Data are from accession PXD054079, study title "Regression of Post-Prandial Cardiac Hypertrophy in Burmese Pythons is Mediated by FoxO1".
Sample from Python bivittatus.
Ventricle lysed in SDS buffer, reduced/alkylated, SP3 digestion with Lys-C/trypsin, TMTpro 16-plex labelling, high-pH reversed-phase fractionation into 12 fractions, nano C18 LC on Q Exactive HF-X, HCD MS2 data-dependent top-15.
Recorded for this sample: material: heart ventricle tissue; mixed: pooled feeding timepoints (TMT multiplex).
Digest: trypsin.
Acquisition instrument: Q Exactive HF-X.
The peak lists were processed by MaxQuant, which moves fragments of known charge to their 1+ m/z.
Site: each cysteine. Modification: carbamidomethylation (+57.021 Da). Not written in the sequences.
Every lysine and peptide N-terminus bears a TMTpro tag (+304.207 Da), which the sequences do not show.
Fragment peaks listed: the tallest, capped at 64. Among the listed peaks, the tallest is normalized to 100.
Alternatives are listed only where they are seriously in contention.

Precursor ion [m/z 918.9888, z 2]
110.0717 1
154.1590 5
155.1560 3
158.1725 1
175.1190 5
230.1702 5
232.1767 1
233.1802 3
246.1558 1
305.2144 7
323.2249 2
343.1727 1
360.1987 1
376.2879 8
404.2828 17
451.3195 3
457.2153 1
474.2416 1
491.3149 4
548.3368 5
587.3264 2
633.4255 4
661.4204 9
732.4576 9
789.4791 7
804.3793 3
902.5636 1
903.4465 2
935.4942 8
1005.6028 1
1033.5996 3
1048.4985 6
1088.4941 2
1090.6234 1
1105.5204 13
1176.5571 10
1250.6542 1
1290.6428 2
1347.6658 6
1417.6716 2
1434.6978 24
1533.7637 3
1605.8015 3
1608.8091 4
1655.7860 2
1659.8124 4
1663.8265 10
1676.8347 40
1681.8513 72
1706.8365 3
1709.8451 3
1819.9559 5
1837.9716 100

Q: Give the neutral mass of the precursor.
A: Computed: 1835.963 Da. Method: (m/z − 1.00728) × 2.

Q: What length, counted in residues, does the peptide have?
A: It has 15 residues.

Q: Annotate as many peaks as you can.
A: 175.12 -> y1, 246.16 -> y2, 360.20 -> y3, 474.24 -> y4, 587.33 -> y5, 804.38 -> y7, 1048.50 -> y9, 1105.52 -> y10, 1176.56 -> y11, 404.28 -> b1, 491.31 -> b2, 548.34 -> b3, 661.42 -> b4, 732.46 -> b5, 789.48 -> b6, 1033.60 -> b8, 1090.62 -> b9, 1250.65 -> b10, 343.17 -> y3-NH3, 457.22 -> y4-NH3, 1088.49 -> y10-NH3, 376.29 -> a1, 633.43 -> a4, 1005.60 -> a8, 305.21 -> cleaved tag

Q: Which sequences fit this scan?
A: VSGLAGPFGCLNNAR
Certainty: secure, 99%